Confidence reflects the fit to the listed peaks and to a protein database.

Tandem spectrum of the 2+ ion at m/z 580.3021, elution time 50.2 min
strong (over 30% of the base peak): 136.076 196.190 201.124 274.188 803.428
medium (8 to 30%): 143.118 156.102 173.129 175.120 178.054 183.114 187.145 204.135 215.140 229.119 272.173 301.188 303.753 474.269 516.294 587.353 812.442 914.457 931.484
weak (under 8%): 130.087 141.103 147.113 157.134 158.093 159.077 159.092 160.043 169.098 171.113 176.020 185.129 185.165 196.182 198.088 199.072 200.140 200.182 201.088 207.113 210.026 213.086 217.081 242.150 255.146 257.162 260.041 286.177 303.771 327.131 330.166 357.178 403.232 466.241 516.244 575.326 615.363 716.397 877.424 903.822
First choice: DIQSELAEVR
How sure: firm
Runners-up: none found
Modifications: none
Chemical formula: C48H82N14O19
Calculated monoisotopic mass: 1158.5881 Da
Bond coverage: 8 of 9
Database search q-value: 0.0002
Measured neutral mass: 1158.590 Da
Residues the ladder does not order: D1-I2
Annotated peaks:
157.134	int. LA-CO
158.093	y1-NH3
175.120	y1
185.129	int. LA
199.072	int. SE-H2O
201.088	int. AE
201.124	a2
217.081	int. SE
229.119	b2
242.150	int. IQ
257.162	y2-NH3
274.188	y2
330.166	int. SEL
357.178	b3
403.232	y3
474.269	y4
587.353	y5
716.397	y6
803.428	y7
914.457	y8-NH3
931.484	y8

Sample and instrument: Material from Equus caballus was analysed. Sample details: material: dental pulp of cheek tooth; extract: guanidine hydrochloride extract. Proteins were proteolysed with trypsin. Spectra were acquired on Q Exactive HF.